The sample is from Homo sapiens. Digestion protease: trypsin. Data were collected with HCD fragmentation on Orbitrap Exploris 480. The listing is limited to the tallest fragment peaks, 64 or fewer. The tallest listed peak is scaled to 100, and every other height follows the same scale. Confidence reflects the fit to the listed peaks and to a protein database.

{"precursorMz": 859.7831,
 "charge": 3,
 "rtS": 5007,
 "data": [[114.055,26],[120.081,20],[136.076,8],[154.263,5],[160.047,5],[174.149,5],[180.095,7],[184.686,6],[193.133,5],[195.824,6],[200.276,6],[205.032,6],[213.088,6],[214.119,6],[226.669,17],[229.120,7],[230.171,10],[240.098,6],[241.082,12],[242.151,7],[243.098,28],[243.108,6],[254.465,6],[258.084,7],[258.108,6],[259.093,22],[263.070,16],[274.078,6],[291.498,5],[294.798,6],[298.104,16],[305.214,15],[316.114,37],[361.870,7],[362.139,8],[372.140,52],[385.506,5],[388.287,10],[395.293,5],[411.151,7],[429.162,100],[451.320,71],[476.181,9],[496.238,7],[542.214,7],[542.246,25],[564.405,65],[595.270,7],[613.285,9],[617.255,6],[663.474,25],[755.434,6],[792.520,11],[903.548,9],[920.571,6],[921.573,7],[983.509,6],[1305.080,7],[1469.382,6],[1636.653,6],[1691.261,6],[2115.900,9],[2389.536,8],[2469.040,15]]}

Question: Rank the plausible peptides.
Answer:
#1 [Acetyl]-AEEGIAAGGVM[Oxidation]DVNTALQEVLK[TMTpro] (confident, 99%)

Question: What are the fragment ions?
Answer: 114.055 = b(1), 214.119 = internal VN, 229.120 = internal EV, 240.098 = internal QE-H2O, 241.082 = internal EE-H2O, 242.151 = internal LQ, 243.098 = b(2), 258.108 = internal QE, 259.093 = internal EE, 263.070 = internal M[Oxidation]D, 298.104 = internal EEG-H2O, 305.214 = tag ion, 316.114 = internal EEG, 362.139 = internal VM[Oxidation]D, 372.140 = b(3), 411.151 = b(4)-H2O, 429.162 = b(4), 451.320 = y(1), 476.181 = internal M[Oxidation]DVN, 542.246 = b(5), 564.405 = y(2), 595.270 = b(6)-H2O, 613.285 = b(6), 663.474 = y(3), 792.520 = y(4), 903.548 = y(5)-NH3, 920.571 = y(5), 921.573 = y(5) M+1

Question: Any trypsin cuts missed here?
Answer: Missed sites: 0.